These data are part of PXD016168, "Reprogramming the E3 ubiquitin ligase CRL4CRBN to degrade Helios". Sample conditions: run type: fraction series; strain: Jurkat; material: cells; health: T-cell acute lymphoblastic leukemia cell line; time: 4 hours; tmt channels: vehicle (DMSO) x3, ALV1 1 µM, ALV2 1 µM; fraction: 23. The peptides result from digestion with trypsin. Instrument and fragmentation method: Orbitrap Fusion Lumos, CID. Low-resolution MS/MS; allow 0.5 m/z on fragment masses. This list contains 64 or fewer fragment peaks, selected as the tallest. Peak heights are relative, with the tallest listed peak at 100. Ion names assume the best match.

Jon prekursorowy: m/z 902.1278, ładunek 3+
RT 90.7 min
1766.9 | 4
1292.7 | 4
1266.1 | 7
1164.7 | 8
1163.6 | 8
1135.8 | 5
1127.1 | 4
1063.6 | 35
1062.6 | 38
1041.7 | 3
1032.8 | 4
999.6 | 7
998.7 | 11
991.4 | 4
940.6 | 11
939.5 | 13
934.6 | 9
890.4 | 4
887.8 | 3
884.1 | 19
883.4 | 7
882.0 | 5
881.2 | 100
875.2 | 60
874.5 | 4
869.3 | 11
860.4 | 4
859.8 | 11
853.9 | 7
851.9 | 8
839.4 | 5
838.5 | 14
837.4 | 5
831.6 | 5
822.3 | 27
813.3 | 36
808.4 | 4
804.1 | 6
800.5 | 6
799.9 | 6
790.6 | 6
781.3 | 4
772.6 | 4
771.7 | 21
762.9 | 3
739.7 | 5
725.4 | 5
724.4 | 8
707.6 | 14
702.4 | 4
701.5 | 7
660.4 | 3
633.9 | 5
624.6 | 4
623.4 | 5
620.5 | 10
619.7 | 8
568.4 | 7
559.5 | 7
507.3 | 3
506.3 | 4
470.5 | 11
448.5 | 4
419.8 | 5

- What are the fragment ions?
  470.5 b6^2; 568.4 b8^2; 623.4 y5; 633.9 b9^2; 701.5 b4; 702.4 b4 isotope; 707.6 b10^2; 724.4 y6; 725.4 y6 isotope; 771.7 b11^2; 822.3 b12^2; 837.4 y7; 838.5 b5; 839.4 b5 isotope; 874.5 y15-18^2; 883.4 y15^2; 934.6 b14^2; 939.5 b6; 1041.7 b16^2; 1062.6 y9; 1163.6 y10; 1164.7 y20-18^2

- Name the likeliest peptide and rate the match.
  (+229.16)-EQTLHTPVMM(+15.99)QTPQLTSTIM(+15.99)R - fairly high; else (+229.16)-EQTLHTPVM(+15.99)MQTPQLTSTIM(+15.99)R - very low
Too few site-determining ions to place the modification firmly.

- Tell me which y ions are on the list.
  y5, y6, y7, y9, y10 and y15.

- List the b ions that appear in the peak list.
  b4, b5, b6, b8, b9, b10, b11, b12, b14 and b16.